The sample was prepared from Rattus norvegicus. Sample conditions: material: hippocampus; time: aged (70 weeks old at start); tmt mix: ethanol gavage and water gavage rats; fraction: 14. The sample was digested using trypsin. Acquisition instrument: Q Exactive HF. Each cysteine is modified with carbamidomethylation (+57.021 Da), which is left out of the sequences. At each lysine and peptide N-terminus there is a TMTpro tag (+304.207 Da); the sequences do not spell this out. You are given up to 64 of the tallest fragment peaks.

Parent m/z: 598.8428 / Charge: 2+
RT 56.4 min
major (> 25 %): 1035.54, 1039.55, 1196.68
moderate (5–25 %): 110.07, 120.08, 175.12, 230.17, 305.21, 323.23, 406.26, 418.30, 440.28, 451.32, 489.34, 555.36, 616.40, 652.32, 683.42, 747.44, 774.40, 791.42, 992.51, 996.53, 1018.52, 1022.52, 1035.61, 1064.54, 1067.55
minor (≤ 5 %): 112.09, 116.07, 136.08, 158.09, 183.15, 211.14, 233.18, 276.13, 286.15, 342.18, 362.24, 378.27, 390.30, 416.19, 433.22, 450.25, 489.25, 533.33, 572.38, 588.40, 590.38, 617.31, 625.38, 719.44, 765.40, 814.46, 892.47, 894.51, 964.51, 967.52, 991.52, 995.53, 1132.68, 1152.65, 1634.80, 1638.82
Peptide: TPLMFQR
Chance of being right: 98%
PTMs: only the fixed ones | Formula: C48[13C]7H90N12[15N]2O13S | Calculated mass: 1195.6708 Da | Mass error: +0.2 ppm | Matched intensity: 35% | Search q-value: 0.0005 | Observed mass: 1195.671 Da
Annotation:
| m/z | ion |
|---|---|
| 112.09 | imm R-NH3 |
| 120.08 | imm F |
| 158.09 | y1-NH3+ |
| 175.12 | y1+ |
| 286.15 | y2-NH3+ |
| 305.21 | cleaved tag |
| 342.18 | PLM internal |
| 378.27 | a1+ |
| 406.26 | b1+ |
| 433.22 | y3-NH3+ |
| 450.25 | y3+ |
| 489.25 | PLMF internal |
| 588.40 | a3+ |
| 616.40 | b3+ |
| 617.31 | PLMFQ internal |
| 719.44 | a4+ |
| 747.44 | b4+ |
| 774.40 | y6-NH3+ |
| 791.42 | y6+ |
| 894.51 | b5+ |
| 1196.68 | precursor+ |